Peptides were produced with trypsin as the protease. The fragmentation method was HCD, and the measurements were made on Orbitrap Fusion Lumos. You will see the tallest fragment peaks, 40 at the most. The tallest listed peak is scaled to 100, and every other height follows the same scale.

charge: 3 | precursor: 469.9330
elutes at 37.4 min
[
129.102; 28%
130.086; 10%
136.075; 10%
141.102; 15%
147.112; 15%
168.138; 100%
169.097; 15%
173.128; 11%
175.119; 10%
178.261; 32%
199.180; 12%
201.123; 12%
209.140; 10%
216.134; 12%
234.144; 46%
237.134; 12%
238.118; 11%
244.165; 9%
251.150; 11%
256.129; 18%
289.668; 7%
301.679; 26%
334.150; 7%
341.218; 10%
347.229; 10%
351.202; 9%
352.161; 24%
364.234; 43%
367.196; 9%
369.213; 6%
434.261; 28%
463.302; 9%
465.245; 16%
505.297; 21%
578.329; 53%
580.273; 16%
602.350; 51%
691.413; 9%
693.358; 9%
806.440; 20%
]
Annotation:
147.112  y1 +K
234.144  y2 +S
347.229  y3 +I
434.261  y4 +S
505.297  y5 +A
602.350  y6 +P
301.679  y6(2+)
364.234  b3 +IIH
463.302  b4 +V
578.329  b5 +D
289.668  b5(2+)
691.413  b6 +I
806.440  b7 +D
129.102  y1-H2O
130.086  y1-NH3
216.134  y2-H2O
199.180  a2
141.102  internal PA-CO
169.097  internal PA
173.128  internal SI-CO
201.123  internal SI
209.140  internal HV-CO
237.134  internal HV
238.118  internal PAS-H2O
251.150  internal IH
256.129  internal PAS
352.161  internal HVD
369.213  internal PASI
465.245  internal IHVD
Interpretation: IIHVDIDPASISK [secure]
PTMs: none | Precursor error: +0.2 ppm | Intensity explained: 72% | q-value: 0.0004 | Observed mass: 1406.777 Da